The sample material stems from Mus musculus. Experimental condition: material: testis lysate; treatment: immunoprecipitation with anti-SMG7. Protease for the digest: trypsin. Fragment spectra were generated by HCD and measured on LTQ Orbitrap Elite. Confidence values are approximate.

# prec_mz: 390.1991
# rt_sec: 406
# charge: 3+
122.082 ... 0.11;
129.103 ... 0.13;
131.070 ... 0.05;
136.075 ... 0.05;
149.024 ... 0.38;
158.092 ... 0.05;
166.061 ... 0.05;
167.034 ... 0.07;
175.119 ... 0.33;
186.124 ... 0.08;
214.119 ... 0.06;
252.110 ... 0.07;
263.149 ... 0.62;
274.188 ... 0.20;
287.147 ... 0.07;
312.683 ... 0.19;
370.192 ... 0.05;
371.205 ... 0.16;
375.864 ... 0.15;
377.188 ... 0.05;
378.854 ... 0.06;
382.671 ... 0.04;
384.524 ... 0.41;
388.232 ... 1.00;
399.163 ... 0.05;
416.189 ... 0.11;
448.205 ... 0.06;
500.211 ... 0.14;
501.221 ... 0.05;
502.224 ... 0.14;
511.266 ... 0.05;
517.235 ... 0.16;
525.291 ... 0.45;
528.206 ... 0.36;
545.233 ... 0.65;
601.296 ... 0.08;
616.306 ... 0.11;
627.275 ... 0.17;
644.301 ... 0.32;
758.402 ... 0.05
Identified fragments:
- 388.232: y3
- 545.233: b4
- 263.149: y4++
- 525.291: y4
- 384.524: prec-NH3+++
- 528.206: b4-NH3
- 175.119: y1
- 644.301: b5
- 274.188: y2
- 312.683: y5++
- 627.275: b5-NH3
- 371.205: y3-NH3
- 517.235: a4
- 416.189: b3
- 616.306: a5
- 186.124: int(NV-CO)
- 252.110: int(HN)
- 287.147: b2
- 448.205: b7++
- 214.119: int(NV)
- 399.163: b3-NH3
- 511.266: y8-NH3++
- 158.092: y1-NH3
- 382.671: b6-NH3++
Peptide: (carb)-SREEVHNVR
Est. probability: 85%
Error: +0.8 ppm; Source protein: Pyruvate dehydrogenase E1 component subunit alpha, testis-specific form, mitochondrial (Pdha2, P35487); Observed mass: 1167.575 Da; Order not fixed by the main ion series: S1-R2